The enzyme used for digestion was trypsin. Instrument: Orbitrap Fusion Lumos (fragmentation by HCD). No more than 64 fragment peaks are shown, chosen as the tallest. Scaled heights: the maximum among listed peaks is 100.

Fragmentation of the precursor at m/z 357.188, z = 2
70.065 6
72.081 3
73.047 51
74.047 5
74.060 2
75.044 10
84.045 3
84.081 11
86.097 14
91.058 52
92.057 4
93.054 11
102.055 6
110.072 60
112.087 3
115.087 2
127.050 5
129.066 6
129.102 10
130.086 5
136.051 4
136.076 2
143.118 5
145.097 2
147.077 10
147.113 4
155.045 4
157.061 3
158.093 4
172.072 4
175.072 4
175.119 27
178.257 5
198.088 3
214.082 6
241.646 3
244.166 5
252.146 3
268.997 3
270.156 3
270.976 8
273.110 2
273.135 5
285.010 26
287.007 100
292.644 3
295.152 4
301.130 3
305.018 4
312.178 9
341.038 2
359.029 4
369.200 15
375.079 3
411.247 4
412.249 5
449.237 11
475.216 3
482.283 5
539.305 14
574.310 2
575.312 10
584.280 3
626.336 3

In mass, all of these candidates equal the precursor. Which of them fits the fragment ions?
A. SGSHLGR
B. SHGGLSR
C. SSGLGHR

Option C, SSGLGHR. Count of matched b and y ions: 4 for A, 2 for B and 9 for C.

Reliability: 99%
Assigned peaks:
86.097,L/I immonium
110.072,H immonium
112.087,R-NH3 immonium
147.077,a2+
157.061,b2-H2O+
158.093,y1-NH3+
175.072,b2+
175.119,y1+
214.082,b3-H2O+
241.646,y4++
270.156,y5++
295.152,y2-NH3+
312.178,y2+
369.200,y3+
482.283,y4+
539.305,y5+
626.336,y6+